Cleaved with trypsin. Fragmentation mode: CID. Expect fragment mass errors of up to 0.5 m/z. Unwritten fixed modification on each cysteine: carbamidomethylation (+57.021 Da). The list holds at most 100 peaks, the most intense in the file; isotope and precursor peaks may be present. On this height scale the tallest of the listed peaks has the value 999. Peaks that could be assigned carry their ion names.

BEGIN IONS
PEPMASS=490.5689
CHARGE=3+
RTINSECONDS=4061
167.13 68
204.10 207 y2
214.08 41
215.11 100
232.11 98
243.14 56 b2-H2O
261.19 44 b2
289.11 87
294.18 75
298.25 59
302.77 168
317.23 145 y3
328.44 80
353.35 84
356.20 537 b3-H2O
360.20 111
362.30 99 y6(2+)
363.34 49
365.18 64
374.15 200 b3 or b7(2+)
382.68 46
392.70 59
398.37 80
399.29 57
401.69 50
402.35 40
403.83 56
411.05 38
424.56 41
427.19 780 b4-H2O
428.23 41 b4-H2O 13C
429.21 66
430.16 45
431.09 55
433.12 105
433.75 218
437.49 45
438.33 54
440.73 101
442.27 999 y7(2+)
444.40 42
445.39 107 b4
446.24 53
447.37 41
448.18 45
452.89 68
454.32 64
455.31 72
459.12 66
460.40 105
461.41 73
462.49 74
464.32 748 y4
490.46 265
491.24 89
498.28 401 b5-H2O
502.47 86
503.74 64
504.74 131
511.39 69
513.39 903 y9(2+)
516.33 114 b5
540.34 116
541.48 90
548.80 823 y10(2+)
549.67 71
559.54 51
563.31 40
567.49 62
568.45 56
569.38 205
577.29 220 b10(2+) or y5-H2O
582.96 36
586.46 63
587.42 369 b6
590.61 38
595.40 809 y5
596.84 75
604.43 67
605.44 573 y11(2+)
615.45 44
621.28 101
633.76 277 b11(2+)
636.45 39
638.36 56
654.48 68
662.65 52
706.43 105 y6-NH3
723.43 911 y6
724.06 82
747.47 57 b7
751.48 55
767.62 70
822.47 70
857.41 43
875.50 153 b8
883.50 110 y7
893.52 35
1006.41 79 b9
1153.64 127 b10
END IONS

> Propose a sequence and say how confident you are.
EMLAAACQMFLGK (99%)

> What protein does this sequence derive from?
Flotillin-1 (Flot1, O08917, Mus musculus), residues 79 to 91; number of other genes with the same peptide: 2.

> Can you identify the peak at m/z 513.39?
The ion y9(2+) gives the peak at m/z 513.39; it corresponds to the last 9 residues (AACQMFLGK), charge 2+.

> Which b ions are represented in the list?
b2, b4, b5, b6, b7, b8, b9, b10 and b11.